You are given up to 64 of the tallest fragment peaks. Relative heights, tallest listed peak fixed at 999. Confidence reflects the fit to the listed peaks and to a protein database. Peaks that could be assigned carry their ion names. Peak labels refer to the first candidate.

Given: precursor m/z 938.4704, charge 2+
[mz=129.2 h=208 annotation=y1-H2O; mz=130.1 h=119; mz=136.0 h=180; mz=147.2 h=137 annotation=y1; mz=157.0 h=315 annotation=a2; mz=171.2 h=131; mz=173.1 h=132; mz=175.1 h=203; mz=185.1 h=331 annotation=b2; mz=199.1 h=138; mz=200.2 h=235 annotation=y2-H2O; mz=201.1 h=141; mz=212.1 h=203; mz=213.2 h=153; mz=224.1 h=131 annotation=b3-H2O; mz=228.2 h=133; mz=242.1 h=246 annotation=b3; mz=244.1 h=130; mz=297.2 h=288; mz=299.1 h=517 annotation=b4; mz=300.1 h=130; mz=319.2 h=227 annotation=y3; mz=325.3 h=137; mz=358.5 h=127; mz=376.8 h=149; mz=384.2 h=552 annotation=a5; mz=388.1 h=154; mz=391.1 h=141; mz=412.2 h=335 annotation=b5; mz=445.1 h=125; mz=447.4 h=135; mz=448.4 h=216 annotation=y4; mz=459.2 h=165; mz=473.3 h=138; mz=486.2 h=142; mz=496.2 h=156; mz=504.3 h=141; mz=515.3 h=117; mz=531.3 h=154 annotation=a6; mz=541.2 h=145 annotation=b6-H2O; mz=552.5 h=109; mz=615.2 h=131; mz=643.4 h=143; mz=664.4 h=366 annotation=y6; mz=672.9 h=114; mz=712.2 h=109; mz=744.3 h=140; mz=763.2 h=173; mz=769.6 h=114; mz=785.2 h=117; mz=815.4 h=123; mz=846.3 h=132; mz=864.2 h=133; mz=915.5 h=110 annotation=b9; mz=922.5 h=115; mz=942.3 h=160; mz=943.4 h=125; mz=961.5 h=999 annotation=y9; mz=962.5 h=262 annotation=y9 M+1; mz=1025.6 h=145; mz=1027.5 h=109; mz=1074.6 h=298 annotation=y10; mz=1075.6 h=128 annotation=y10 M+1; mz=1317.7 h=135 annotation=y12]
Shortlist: {"SPGGIFNELPTVSEETAK": "99%"}
Mods: none
Calculated mass: 1874.9262 Da
Bond coverage: 11 of 17
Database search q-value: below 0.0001
Measured neutral mass: 1874.926 Da

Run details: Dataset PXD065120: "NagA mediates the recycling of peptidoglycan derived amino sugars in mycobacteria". In terms of species, the sample is from Mycolicibacterium smegmatis. Sample conditions: material: whole cells; medium: Middlebrook 7H9; time: mid-exponential phase (OD600 0.8); genotype: nagA deletion mutant. Proteolysis: trypsin. Instrument = Orbitrap Fusion. MS2 resolution: low (0.5 m/z tolerance).